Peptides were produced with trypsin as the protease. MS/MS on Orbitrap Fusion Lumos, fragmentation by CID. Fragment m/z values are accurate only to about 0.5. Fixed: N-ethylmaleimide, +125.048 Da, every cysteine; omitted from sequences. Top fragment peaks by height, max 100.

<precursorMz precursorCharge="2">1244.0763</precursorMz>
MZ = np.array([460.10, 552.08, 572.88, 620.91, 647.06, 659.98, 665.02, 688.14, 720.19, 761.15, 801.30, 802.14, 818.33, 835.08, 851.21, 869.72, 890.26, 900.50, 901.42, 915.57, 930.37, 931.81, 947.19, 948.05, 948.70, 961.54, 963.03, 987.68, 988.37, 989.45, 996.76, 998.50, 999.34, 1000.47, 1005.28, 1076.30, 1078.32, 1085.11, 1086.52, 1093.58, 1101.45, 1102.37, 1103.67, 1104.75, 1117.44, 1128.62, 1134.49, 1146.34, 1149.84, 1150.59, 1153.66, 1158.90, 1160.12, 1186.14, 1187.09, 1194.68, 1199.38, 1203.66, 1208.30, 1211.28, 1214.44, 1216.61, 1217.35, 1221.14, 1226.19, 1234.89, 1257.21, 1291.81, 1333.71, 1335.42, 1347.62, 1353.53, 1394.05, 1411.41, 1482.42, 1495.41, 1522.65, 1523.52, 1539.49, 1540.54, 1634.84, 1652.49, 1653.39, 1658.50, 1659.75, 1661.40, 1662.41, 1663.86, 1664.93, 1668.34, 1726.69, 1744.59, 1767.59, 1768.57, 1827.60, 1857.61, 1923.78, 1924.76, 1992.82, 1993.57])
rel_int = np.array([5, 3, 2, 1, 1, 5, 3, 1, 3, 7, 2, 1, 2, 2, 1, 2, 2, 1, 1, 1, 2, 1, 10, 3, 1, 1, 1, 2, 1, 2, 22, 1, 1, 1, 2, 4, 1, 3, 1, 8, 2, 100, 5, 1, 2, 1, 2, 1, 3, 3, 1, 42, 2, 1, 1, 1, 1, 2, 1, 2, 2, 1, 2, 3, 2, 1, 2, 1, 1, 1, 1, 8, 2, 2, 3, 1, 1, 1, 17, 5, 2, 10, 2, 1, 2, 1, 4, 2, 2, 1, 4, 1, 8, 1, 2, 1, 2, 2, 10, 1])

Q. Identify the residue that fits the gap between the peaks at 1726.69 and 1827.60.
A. The observed gap, 100.91, agrees with the residue mass of threonine (T), 101.05.

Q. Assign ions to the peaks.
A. y3 460.10 | y4 572.88 | y5 659.98 | b7 720.19 | y6 761.15 | b8 835.08 | y7 890.26 | b9-H2O 930.37 | y8 947.19 | y8 isotope 948.05 | y17++ 996.76 | y9 1076.30 | y19-H2O++ 1093.58 | y19++ 1102.37 | y20-H2O++ 1149.84 | y20++ 1158.90 | y11 1353.53 | b13 1411.41 | y12 1482.42 | y13 1539.49 | y14 1652.49 | y14 isotope 1653.39 | b16 1726.69 | y15 1767.59 | y15 isotope 1768.57 | b17 1827.60 | y17 1992.82

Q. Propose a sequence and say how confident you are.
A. AVLPNPQDLGENYEGETSIGCR
Conf.: 99%
Next best: none